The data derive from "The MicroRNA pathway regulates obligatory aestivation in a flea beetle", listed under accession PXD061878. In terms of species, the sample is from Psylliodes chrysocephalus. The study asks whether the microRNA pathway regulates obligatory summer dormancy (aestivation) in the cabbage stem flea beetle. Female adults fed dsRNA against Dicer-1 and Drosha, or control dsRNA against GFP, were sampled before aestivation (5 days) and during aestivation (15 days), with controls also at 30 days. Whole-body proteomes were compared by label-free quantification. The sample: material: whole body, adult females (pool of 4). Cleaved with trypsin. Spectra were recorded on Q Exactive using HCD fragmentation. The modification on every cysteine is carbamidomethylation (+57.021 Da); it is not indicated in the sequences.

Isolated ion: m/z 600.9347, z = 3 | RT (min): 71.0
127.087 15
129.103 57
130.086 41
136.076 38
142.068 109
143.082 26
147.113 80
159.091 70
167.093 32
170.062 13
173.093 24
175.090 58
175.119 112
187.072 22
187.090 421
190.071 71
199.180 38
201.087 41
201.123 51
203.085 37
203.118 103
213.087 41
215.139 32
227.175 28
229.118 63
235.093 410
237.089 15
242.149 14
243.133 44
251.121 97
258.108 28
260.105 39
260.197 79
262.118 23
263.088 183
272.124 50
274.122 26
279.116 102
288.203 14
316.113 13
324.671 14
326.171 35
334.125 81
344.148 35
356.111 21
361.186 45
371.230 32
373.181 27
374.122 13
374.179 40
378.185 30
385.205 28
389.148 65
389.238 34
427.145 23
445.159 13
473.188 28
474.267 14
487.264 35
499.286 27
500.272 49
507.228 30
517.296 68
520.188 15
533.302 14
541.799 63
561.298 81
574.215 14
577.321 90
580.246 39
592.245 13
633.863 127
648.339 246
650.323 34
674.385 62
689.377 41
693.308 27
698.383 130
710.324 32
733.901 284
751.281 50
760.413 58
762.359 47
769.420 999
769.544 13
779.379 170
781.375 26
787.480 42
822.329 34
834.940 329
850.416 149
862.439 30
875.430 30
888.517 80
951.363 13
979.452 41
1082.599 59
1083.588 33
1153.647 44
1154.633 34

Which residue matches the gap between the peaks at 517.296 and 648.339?
Here the gap is 131.043, a match for methionine (M) with its residue mass of 131.040.

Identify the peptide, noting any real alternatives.
FMVEEDAEAMMQELK, probability 0.99

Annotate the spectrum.
* 129.103 = y1-H2O
* 130.086 = y1-NH3
* 147.113 = y1
* 251.121 = a2
* 260.197 = y2
* 279.116 = b2
* 324.671 = y5^2+
* 371.230 = y3-H2O
* 378.185 = b3
* 389.238 = y3
* 499.286 = y4-H2O
* 500.272 = y4-NH3
* 507.228 = b4
* 517.296 = y4
* 648.339 = y5
* 762.359 = y6-NH3
* 779.379 = y6
* 822.329 = b7
* 850.416 = y7
* 979.452 = y8

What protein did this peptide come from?
EF-hand domain-containing protein (PSYICH_LOCUS11548, A0A9P0D238), residues 78 to 92.

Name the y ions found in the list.
y1, y2, y3, y4, y5, y6, y7 and y8.

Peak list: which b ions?
b2, b3, b4 and b7.

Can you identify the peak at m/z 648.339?
m/z 648.339 is assigned as y5, that is, the last 5 residues (MQELK), charge 1+.